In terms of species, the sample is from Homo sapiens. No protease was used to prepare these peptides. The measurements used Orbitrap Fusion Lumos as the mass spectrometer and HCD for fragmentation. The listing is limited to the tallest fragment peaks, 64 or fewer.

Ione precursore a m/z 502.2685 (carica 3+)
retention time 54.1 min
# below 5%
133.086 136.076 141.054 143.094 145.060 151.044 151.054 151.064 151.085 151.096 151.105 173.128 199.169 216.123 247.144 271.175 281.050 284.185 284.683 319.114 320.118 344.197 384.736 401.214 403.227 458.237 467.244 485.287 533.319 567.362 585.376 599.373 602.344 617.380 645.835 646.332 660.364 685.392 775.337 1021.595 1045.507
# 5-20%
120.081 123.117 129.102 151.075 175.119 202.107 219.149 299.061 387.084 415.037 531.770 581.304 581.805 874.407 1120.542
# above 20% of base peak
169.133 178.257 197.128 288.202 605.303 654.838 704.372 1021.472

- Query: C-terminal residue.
  Arginine [R].

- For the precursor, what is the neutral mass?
  In daltons, 1503.784, from (m/z − 1.00728) × 3.

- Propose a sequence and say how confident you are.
  PVFVSRDPGFDLR
Chance of being right: 0.99

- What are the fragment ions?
    654.838 y11(2+)
  704.372 y6
  169.133 a2
  288.202 y2
  197.128 b2
  581.805 y10(2+) isotope
  581.304 y10(2+)
  120.081 immonium F
  175.119 y1
  531.770 y9(2+)
  219.149 int(VF-28)
  344.197 b3
  1045.507 y9-17
  646.332 y11-18(2+) isotope
  247.144 int(VF)
  458.237 int(VSRD)
  645.835 y11-18(2+)
  271.175 y2-17
  401.214 b7(2+)
  403.227 y3

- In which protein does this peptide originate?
  Ester hydrolase C11orf54 (C11orf54, Q9H0W9), residues 251 to 263.

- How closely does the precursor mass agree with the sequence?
  The computed m/z is 502.2684; the error is therefore +0.2 ppm.

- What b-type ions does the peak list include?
  b2, b3 and b7.